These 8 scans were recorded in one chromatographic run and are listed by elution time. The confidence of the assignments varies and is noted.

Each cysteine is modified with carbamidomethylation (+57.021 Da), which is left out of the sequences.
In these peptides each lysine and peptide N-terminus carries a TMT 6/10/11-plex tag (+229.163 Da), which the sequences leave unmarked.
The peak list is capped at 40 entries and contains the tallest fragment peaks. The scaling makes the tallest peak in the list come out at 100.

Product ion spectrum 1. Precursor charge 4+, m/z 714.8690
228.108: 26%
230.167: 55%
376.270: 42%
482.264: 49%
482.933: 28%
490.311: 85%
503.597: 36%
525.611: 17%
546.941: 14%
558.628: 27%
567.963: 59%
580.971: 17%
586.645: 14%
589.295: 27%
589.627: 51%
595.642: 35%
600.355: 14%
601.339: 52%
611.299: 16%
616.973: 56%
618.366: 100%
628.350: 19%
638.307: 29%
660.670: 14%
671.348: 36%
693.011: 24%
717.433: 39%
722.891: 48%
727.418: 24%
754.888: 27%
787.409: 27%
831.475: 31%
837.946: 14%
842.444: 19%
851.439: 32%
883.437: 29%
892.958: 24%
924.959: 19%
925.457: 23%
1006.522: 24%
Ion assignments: 376.27 y1 +K; 490.31 y2 +N; 618.37 y3 +Q; 717.43 y4 +V; 831.48 y5 +N; 754.89 b9²⁺; 503.60 b9³⁺; 883.44 b11²⁺ +EQ; 589.30 b11³⁺; 638.31 b12³⁺ +M[Oxidation]; 600.36 y3-H2O; 601.34 y3-NH3; 230.17 whole tag; 589.63 b11³⁺ iso1
Candidate: GRMSM[Oxidation]KEVDEQM[Oxidation]LNVQNK
How sure: 0.50
Other candidates: GRM[Oxidation]SMKEVDEQM[Oxidation]LNVQNK (0.40)
The doubt is over which residue is modified.
Precursor neutral mass: 2855.447 Da

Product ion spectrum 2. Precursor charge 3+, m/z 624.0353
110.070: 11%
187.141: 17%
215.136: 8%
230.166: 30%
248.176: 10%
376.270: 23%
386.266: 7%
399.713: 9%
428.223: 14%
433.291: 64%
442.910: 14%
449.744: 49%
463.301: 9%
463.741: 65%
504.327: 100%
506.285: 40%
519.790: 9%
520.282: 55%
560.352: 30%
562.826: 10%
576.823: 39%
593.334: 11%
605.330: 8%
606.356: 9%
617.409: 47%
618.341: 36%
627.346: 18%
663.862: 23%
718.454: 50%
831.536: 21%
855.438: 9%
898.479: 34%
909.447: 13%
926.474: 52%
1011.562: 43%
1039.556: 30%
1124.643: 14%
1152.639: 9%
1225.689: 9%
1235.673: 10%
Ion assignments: 376.27 y1 +K; 433.29 y2 +G; 504.33 y3 +A; 617.41 y4 +L; 718.45 y5 +T; 831.54 y6 +L; 386.27 b1 +R; 399.71 b5²⁺; 855.44 b6 +G; 428.22 b6²⁺; 926.47 b7 +A; 463.74 b7²⁺; 1039.56 b8 +I; 520.28 b8²⁺; 1152.64 b9 +L; 576.82 b9²⁺; 627.35 b10²⁺ +T; 909.45 b7-NH3; 1235.67 b10-H2O; 618.34 b10-H2O²⁺; 898.48 a7; 1011.56 a8; 1124.64 a9; 187.14 int. LT-CO; 215.14 int. LT; 230.17 whole tag
Candidate: RPGEEGAILTLAGK
How sure: 0.99
PTMs: only the fixed ones
Error: -13.3 ppm
Precursor neutral mass: 1869.084 Da

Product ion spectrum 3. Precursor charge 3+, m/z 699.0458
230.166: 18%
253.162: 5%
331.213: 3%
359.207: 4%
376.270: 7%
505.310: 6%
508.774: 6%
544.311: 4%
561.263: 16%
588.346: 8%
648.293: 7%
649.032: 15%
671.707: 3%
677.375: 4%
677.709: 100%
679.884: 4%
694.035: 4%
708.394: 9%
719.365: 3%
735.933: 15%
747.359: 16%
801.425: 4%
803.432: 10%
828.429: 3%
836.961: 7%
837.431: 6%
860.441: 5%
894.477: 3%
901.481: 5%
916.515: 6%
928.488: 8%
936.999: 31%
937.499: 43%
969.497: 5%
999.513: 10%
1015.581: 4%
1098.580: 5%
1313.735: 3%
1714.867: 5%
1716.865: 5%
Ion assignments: 376.27 y1 +K; 505.31 y2 +E; 253.16 y2²⁺; 359.21 b1 +E; 561.26 b3 +SD; 648.29 b4 +S; 747.36 b5 +V; 860.44 b6 +L; 508.77 b7²⁺ +R; 588.35 y3-CH4SO; 803.43 y5-CH4SO; 916.52 y6-CH4SO; 1015.58 y7-CH4SO; 999.51 b7-NH3; 1098.58 b8-NH3; 331.21 a1; 719.37 a5; 677.71 prec-CH4SO³⁺; 230.17 whole tag
Candidate: ESDSVLRVLSQM[Oxidation]EK
How sure: 0.99
PTMs: oxidation on M12
Error: -11.5 ppm
Precursor neutral mass: 2094.116 Da

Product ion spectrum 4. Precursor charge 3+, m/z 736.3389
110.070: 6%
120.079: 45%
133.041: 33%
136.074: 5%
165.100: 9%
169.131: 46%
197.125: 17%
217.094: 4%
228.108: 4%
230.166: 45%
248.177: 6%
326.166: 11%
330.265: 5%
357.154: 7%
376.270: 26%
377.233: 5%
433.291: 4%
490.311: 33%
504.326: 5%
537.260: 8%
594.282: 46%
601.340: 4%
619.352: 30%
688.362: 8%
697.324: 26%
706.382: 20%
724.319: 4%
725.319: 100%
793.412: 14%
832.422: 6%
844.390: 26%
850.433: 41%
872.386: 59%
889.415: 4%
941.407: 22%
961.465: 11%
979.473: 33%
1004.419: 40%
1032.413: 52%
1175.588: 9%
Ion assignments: 376.27 y1 +K; 490.31 y2 +N; 619.35 y3 +E; 706.38 y4 +S; 793.41 y5 +S; 850.43 y6 +G; 979.47 y7 +E; 1175.59 y9 +PV; 377.23 b1 +F; 537.26 b2 +C; 594.28 b3 +G; 725.32 b4 +M; 872.39 b5 +F; 1032.41 b6 +C; 601.34 y3-H2O; 832.42 y6-H2O; 961.47 y7-H2O; 697.32 a4; 844.39 a5; 1004.42 a6; 169.13 int. PV-CO; 197.13 int. PV; 326.17 int. PVE; 357.15 int. CPV; 120.08 imm(F); 133.04 imm(C(cam)); 230.17 whole tag
Candidate: FCGMFCPVEGSSENK
How sure: 0.99
PTMs: only the fixed ones
Error: -14.2 ppm
Precursor neutral mass: 2205.995 Da

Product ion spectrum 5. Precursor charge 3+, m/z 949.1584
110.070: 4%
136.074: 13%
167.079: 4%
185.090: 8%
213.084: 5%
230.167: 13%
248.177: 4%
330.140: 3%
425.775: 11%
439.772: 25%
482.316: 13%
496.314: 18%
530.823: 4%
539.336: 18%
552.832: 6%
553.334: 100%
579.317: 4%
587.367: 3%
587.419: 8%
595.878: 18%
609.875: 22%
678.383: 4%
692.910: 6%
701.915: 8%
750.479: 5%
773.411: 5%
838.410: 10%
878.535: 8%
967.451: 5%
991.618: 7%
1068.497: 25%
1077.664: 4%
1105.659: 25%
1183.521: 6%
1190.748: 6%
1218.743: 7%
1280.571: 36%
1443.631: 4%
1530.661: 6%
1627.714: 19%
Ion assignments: 579.32 y4; 678.38 y5 +V; 838.41 y6 +C; 967.45 y7 +E; 1068.50 y8 +T; 1183.52 y9 +D; 1280.57 y10 +P; 1443.63 y11 +Y; 1530.66 y12 +S; 1627.71 y13 +P; 587.42 b1 +K; 750.48 b2 +Y; 878.54 b3 +Q; 439.77 b3²⁺; 991.62 b4 +L; 496.31 b4²⁺; 1105.66 b5 +N; 553.33 b5²⁺; 1218.74 b6 +L; 609.88 b6²⁺; 701.92 b8²⁺ +PS; 692.91 b8-H2O²⁺; 1077.66 a5; 1190.75 a6; 167.08 int. PS-H2O; 185.09 int. PS; 213.08 int. PD; 136.07 imm(Y); 230.17 whole tag
Candidate: KYQLNLPSYPDTECVYRLQ
How sure: 0.99
PTMs: only the fixed ones
Error: -12.4 ppm
Precursor neutral mass: 2844.453 Da

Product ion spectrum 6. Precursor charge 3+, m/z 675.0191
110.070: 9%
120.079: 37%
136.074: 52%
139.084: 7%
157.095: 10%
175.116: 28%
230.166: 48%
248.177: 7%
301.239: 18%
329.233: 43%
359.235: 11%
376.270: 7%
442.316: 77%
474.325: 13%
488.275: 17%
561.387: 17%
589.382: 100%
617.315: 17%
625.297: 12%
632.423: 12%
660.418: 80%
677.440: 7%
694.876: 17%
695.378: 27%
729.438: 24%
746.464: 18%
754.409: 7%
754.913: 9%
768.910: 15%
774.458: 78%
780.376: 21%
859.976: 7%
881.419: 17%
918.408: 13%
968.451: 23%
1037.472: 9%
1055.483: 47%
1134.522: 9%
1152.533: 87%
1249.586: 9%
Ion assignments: 175.12 y1 +R; 359.24 y3 +AL; 488.28 y4 +E; 617.32 y5 +E; 780.38 y6 +Y; 881.42 y7 +T; 968.45 y8 +S; 1055.48 y9 +S; 1152.53 y10 +P; 1249.59 y11 +P; 625.30 y11²⁺; 329.23 b1 +V; 442.32 b2 +L; 589.38 b3 +F; 660.42 b4 +A; 774.46 b5 +N; 1037.47 y9-H2O; 1134.52 y10-H2O; 301.24 a1; 561.39 a3; 632.42 a4; 746.46 a5; 120.08 imm(F); 136.07 imm(Y); 230.17 whole tag
Candidate: VLFANPPSSTYEEALR
How sure: 0.99
PTMs: only the fixed ones
Error: -13.3 ppm
Precursor neutral mass: 2022.035 Da

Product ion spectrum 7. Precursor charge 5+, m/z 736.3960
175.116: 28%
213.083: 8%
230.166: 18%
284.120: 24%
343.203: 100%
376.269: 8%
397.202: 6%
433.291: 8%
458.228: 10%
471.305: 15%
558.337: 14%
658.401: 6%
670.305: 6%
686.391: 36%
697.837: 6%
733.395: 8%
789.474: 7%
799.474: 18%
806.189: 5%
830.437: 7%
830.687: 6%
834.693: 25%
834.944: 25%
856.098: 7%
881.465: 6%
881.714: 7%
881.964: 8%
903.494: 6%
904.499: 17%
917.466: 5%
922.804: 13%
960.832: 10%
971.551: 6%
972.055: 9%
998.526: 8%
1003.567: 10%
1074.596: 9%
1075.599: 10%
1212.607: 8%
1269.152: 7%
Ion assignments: 175.12 y1 +R; 343.20 y3 +PA; 458.23 y4 +D; 670.31 y6 +PD; 856.10 y17³⁺; 922.80 y19³⁺ +SI; 471.31 b2 +LQ; 558.34 b3 +S; 686.39 b4 +Q; 799.47 b5 +L; 971.55 b13²⁺; 658.40 a4; 213.08 int. PD; 284.12 int. DPA; 230.17 whole tag; 972.06 b13²⁺ iso1
Candidate: LQSQLLSIEKEVDEYKNFRPDDPAR
How sure: 0.90
PTMs: only the fixed ones
Error: -16.2 ppm
Precursor neutral mass: 3676.944 Da

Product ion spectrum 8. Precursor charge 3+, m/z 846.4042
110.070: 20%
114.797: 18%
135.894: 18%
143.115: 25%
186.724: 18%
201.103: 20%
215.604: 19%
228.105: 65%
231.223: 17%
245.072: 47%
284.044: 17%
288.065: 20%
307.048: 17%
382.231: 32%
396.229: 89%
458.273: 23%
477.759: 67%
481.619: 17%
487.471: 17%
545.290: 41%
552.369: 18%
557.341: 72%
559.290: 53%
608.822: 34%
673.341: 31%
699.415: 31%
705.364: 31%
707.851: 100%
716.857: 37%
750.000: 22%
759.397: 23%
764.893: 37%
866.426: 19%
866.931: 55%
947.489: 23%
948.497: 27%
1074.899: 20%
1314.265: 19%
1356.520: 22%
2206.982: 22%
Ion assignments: 458.27 b2 +DL; 557.34 b3 +V; 396.23 b5²⁺ +PH; 477.76 b6²⁺ +Y; 559.29 b7²⁺ +Y; 608.82 b8²⁺ +V; 673.34 b9²⁺ +E; 716.86 b10²⁺ +S; 866.43 b13²⁺ +IAD; 245.07 y2-H2O; 707.85 b10-H2O²⁺; 110.07 imm(H)
Candidate: DLVPHYYVESIADLMEGLED
How sure: 0.90
PTMs: only the fixed ones
Error: -13.3 ppm
Precursor neutral mass: 2536.191 Da

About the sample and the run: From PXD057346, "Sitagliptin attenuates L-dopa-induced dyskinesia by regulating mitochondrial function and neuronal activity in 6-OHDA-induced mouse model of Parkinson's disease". The sample is from Mus musculus. Experimental condition: run type: fraction series; material: striatum; mixed conditions: vehicle + L-dopa and sitagliptin + L-dopa; fraction: fraction 07. The digestion used trypsin. Run on Orbitrap Exploris 240, fragmented with HCD.